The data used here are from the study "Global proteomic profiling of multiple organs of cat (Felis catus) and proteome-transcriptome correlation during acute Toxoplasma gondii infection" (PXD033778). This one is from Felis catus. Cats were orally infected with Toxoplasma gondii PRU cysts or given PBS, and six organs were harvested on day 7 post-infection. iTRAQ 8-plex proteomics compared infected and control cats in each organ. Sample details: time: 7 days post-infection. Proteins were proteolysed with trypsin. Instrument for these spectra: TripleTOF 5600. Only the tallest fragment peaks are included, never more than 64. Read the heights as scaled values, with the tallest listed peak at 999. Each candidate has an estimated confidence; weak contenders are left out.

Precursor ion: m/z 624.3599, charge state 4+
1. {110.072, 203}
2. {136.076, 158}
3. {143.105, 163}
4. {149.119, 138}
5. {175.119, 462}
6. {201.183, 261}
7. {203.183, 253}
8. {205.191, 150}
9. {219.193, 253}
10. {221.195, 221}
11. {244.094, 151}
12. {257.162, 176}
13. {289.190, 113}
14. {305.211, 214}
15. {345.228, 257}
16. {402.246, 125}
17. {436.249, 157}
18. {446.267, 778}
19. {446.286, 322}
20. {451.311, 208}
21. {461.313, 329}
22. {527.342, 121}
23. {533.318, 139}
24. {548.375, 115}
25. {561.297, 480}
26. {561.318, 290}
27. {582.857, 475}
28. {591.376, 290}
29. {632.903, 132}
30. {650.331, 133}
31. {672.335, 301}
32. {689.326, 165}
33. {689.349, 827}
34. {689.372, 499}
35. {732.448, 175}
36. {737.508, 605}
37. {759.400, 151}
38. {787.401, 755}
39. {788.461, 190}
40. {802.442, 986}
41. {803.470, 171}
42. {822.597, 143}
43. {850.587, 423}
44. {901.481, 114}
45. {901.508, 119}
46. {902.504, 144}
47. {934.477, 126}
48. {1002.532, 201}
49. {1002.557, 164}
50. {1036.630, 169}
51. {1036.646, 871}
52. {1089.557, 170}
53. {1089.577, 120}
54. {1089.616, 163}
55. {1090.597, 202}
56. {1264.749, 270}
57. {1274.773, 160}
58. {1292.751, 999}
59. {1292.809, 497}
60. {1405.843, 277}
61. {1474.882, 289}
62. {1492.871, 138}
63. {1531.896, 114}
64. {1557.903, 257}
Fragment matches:
175.12 y1
345.23 y3
446.27 y4
561.30 y5
689.35 y6
802.44 y7
901.51 y8
1002.56 y9
1089.58 y10
787.40 y14++
737.51 b1
850.59 b2
461.31 b3++
1036.65 b4
582.86 b5++
1292.75 b6
1405.84 b7
1492.87 b8
257.16 y2-NH3
672.34 y6-NH3
1274.77 b6-H2O
1474.88 b8-H2O
788.46 b9-H2O++
822.60 a2
305.21 intact tag
Interpretation: [iTRAQ8plex]-K[iTRAQ8plex]LADQQLSTVIQDTAVR
Assignment confidence: almost certain, 99%
Elemental formula: C94[13C]14H188N30[15N]2O34
Monoisotopic mass: 2493.4376 Da
Precursor mass error: -10.9 ppm
Cleavages seen: 15 of 16
Species: Felis catus
Precursor neutral mass: 2493.410 Da